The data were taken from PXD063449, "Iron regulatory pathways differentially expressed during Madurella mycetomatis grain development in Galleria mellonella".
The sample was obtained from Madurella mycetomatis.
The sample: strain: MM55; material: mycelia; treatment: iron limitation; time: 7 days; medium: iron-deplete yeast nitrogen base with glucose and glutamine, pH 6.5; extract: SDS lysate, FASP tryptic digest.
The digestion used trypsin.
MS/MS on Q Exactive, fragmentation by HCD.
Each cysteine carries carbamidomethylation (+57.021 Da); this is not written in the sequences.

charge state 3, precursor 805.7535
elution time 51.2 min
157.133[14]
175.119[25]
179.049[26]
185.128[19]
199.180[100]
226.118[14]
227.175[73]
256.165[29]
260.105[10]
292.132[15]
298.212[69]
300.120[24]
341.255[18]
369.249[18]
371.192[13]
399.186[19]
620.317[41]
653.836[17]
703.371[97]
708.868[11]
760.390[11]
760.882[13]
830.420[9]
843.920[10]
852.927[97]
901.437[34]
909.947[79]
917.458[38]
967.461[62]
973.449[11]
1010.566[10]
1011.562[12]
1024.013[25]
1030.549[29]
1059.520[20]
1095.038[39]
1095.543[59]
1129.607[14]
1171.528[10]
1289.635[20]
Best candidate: IIAAIDNPSDVCVISARPYGQR, 0.99
Mods: only the fixed ones | Theoretical neutral mass: 2414.2376 Da | Precursor mass error: +0.4 ppm | Cleavages seen: 11 of 21 | Species: Madurella mycetomatis | Observed mass: 2414.239 Da | Residues the ladder does not order: P8-S9, C12-R17, P18-Q21
Peak identities: 199.180 -> a2 | 852.927 -> y15²⁺ | 703.371 -> y12²⁺ | 909.947 -> y16²⁺ | 227.175 -> b2 | 298.212 -> b3 | 967.461 -> y17²⁺ | 1095.543 -> y20²⁺ isotope | 620.317 -> y5 | 1095.038 -> y20²⁺ | 917.458 -> y8-NH3 | 901.437 -> y16-NH3²⁺ | 1030.549 -> y9-NH3 | 256.165 -> int IAA | 175.119 -> y1 | 1024.013 -> y18²⁺ | 300.120 -> int PSD | 1059.520 -> y19²⁺ | 1289.635 -> y11-NH3 | 185.128 -> int IA | 399.186 -> int PSDV | 341.255 -> a4 | 369.249 -> b4 | 653.836 -> y11²⁺ | 157.133 -> int IA-CO | 1129.607 -> y10-NH3 | 760.882 -> y13²⁺ | 371.192 -> int AAID | 260.105 -> int VC | 843.920 -> y15-H2O²⁺ | 830.420 -> y7-NH3